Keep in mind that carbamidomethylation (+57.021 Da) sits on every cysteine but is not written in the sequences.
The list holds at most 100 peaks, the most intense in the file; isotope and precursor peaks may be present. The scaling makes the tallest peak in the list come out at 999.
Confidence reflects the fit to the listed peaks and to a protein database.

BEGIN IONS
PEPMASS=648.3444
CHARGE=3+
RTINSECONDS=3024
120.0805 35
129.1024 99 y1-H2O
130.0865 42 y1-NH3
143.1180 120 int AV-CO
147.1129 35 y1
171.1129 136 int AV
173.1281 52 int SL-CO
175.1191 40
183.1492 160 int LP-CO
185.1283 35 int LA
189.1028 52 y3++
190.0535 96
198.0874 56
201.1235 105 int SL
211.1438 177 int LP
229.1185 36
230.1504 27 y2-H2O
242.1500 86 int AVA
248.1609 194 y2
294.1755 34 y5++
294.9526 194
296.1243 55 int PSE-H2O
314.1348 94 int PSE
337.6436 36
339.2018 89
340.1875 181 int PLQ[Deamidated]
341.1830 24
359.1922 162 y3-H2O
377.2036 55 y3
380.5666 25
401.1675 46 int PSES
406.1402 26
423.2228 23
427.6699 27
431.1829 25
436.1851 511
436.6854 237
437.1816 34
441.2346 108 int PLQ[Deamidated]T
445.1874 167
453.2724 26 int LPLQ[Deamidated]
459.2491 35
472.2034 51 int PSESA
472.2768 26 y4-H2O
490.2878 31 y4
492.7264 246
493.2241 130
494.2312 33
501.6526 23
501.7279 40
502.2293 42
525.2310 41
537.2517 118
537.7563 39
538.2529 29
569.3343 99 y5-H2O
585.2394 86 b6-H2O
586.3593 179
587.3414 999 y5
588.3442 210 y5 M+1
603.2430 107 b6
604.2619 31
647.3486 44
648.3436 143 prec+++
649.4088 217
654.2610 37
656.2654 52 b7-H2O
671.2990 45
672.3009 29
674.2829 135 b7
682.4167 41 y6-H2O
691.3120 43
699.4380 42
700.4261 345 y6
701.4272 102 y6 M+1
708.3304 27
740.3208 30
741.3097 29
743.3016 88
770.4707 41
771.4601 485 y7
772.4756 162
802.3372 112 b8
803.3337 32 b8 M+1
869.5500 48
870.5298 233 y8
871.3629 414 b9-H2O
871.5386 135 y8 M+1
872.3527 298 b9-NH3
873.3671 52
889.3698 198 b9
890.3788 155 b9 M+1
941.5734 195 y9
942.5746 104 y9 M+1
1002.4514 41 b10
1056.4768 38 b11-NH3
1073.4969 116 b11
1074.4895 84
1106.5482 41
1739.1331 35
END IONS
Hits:
* MPSESAAQSLAVALPLQ[Deamidated]TK, confident
Modifications: deamidation on Q17
Intensity explained: 65%
Cleavages seen: 13 of 18
Species: Homo sapiens
Observed mass: 1942.011 Da

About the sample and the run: The biological source of the sample is Homo sapiens. Enzyme used for proteolysis: trypsin. The peptide ions were fragmented by HCD.